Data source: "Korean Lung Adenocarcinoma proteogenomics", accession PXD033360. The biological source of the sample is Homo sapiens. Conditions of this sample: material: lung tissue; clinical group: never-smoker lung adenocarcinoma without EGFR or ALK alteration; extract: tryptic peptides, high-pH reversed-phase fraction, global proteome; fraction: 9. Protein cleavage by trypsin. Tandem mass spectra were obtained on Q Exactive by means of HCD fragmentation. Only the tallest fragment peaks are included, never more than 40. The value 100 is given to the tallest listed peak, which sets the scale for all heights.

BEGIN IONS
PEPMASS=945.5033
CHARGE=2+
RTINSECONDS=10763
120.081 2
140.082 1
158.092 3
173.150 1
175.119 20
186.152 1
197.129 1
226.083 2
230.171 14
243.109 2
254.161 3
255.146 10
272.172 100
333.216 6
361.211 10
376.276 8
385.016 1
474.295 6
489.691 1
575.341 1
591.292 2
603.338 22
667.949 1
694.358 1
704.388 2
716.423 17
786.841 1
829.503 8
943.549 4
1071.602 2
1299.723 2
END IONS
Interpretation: (tmt)-MLELINQLDGFDPR
Confidence: 0.99
Modifications: a TMT 6/10/11-plex tag on the N-terminus
Chemical formula: C81[13C]4H137N20[15N]O25S
Monoisotopic mass: 1888.9920 Da
Explained intensity: 91%
Backbone bonds with an ion: 10 of 13
Source protein: 26S proteasome regulatory subunit 7 (PSMC2, P35998)
Location: 299-312
Order taken from the database: L8-D9, G10-D12
Fragment ions: 175.119: y1+; 272.172: y2+; 591.292: y5+; 361.211: b1+; 474.295: b2+; 603.338: b3+; 716.423: b4+; 829.503: b5+; 943.549: b6+; 1071.602: b7+; 1299.723: b9+; 158.092: y1-NH3+; 254.161: y2-H2O+; 255.146: y2-NH3+; 333.216: a1+; 575.341: a3+; 243.109: NQ internal; 120.081: imm(F); 230.171: cleaved tag